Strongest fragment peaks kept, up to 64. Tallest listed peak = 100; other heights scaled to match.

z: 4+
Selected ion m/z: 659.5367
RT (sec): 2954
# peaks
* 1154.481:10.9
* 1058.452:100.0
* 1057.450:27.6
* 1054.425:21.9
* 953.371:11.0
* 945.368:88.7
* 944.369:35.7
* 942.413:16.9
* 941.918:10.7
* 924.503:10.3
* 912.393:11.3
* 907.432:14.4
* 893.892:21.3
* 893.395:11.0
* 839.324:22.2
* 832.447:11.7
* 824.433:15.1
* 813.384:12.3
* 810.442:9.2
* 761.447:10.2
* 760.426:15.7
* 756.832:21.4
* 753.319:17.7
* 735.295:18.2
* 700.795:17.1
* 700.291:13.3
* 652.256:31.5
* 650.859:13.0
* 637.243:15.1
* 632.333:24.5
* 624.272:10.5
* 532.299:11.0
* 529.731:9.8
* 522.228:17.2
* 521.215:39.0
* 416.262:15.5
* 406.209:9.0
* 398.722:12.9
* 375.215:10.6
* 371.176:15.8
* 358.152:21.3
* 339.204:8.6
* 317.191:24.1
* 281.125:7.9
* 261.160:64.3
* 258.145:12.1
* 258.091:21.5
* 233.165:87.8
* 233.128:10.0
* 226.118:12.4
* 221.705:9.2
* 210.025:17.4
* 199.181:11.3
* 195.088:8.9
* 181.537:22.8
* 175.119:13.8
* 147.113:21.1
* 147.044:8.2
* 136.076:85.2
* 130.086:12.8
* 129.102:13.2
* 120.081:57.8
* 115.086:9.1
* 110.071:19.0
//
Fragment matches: 147.113 y1 +K | 406.209 y3 +C[Carbamidomethyl]V | 753.319 y6 +DMT | 700.291 y11²⁺ | 756.832 y12²⁺ +L | 813.384 y13²⁺ +I | 893.395 y14²⁺ +C[Carbamidomethyl] | 195.088 b2 +HG | 358.152 b3 +Y | 521.215 b4 +Y | 652.256 b5 +M | 941.918 b15²⁺ | 129.102 y1-H2O | 130.086 y1-NH3 | 735.295 b6-H2O | 371.176 PC[Carbamidomethyl]I internal | 110.071 imm. H | 136.076 imm. Y | 700.795 y11²⁺ M+1 | 893.892 y14²⁺ M+1 | 942.413 b15²⁺ M+1
Top candidate: HGYYMTPC[Carbamidomethyl]ILTNC[Carbamidomethyl]RDDMTC[Carbamidomethyl]VK
ID confidence: 99%
Modified residues: carbamidomethylation on C8, carbamidomethylation on C13 and carbamidomethylation on C19 | Molecular formula: C109H171N31O35S5 | Calculated mass: 2634.1157 Da | Precursor mass error: +0.7 ppm | Backbone bonds with an ion: 11 of 20 | Protein: 4-trimethylaminobutyraldehyde dehydrogenase (Aldh9a1, Q9JLJ2) | Species: Mus musculus | Residues whose order the peaks leave open: H1-G2, T6-P7, T11-D15, D16-T18, C19-V20

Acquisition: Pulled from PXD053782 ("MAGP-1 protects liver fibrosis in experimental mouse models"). Biological source: Mus musculus. Sample details: material: liver extracellular matrix scaffold; genotype: wild type (Mfap2+/+ littermate); treatment: carbon tetrachloride (CCl4) injection; time: 8 weeks of CCl4; extract: decellularized insoluble matrix, in-solution digest. The digestion used trypsin. Spectra from LTQ Orbitrap Elite, fragmentation method HCD.